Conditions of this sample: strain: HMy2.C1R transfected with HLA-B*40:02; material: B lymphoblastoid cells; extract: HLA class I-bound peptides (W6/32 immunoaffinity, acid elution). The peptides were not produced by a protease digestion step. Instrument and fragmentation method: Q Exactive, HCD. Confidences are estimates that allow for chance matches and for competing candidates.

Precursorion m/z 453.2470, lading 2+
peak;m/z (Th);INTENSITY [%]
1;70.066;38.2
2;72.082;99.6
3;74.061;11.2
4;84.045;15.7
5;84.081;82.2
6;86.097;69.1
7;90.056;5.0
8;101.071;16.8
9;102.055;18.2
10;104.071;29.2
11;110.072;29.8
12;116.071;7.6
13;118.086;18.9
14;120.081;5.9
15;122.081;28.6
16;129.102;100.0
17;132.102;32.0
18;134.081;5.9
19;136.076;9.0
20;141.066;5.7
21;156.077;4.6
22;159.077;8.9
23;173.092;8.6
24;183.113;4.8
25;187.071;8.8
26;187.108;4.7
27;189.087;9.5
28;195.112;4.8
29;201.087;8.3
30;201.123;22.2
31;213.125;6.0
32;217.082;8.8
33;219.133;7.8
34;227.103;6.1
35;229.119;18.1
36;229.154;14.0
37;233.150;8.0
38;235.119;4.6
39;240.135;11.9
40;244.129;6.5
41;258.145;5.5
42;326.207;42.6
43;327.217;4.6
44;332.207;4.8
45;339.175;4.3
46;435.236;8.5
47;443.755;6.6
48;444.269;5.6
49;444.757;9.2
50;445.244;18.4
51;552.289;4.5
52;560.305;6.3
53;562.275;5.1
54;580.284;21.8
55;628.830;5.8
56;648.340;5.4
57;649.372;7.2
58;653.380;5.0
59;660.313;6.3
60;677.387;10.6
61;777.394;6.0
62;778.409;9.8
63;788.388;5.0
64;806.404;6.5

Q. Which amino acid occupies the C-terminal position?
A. Leucine or isoleucine, L/I.

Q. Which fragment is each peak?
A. 132.102: y1 +L, 229.154: y2 +P, 326.207: y3 +P, 777.394: y8, 258.145: b2 +KE, 580.284: b6, 339.175: b7^2 +P, 240.135: b2-H2O, 562.275: b6-H2O, 660.313: b7-NH3, 552.289: a6, 70.066: immonium P, 84.045: immonium E-H2O, 84.081: immonium K-NH3, 86.097: immonium L/I, 102.055: immonium E, 110.072: immonium H

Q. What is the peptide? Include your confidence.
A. KEGAGHPPL [99%]

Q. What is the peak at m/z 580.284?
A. At m/z 580.284: b6, corresponding to the first 6 residues (KEGAGH), charge 1+.

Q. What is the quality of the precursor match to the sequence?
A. The deviation from the calculated m/z of 453.2456 is +3.1 ppm.

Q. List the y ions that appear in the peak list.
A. y1, y2, y3 and y8.

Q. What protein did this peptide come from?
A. Leukocyte immunoglobulin-like receptor subfamily A member 2 (LILRA2, Q8N149), residues 357 to 365.